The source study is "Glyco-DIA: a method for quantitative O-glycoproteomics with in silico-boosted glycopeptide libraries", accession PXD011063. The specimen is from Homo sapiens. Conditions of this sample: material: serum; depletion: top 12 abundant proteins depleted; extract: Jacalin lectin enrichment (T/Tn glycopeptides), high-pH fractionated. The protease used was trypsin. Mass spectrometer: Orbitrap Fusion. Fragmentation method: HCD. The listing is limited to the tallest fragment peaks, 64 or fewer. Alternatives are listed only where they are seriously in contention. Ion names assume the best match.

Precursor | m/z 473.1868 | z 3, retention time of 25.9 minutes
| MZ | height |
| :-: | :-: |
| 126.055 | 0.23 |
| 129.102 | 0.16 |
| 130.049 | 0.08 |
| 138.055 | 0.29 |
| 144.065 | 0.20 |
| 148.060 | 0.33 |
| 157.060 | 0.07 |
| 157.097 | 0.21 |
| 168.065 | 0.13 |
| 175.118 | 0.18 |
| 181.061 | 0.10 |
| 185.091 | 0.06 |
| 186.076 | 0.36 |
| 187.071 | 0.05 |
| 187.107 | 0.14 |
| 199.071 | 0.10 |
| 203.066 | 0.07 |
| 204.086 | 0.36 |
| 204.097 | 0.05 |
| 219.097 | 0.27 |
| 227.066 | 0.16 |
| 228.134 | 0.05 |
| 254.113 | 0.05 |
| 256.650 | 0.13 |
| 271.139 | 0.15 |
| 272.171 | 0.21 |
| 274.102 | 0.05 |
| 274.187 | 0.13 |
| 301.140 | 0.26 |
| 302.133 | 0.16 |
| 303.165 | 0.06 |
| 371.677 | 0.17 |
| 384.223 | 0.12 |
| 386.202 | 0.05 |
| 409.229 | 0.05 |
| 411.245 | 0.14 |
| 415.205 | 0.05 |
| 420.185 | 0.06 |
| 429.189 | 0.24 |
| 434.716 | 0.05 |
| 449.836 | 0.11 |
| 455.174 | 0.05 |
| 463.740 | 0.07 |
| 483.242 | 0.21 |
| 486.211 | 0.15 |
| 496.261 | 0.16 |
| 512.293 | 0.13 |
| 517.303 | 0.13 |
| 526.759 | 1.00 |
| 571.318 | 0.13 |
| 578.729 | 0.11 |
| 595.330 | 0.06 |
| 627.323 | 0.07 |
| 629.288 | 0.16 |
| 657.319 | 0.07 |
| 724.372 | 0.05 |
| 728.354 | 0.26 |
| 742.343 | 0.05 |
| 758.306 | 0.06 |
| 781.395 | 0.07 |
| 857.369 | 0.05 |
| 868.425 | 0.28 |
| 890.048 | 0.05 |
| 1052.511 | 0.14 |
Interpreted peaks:
* 175.118 = y1
* 274.187 = y2
* 411.245 = y3
* 512.293 = y4
* 256.650 = y4++
* 627.323 = y5
* 742.343 = y6
* 371.677 = y6++
* 857.369 = y7
* 429.189 = y7++
* 486.211 = y8++
* 420.185 = y7-H2O++
* 578.729 = y10-NH3++
* 227.066 = b2-H2O
Proposed sequence: EDSDNDDDTHVR
ID confidence: secure
Mods: none
Error: -0.3 ppm
Explained intensity: 19%
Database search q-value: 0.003
Protein match: Insulin receptor substrate 4 (IRS4, O14654)
Protein positions: 1229-1240
Protein's organism: Homo sapiens
Observed mass: 1416.539 Da
Residues whose order the peaks leave open: E1-D4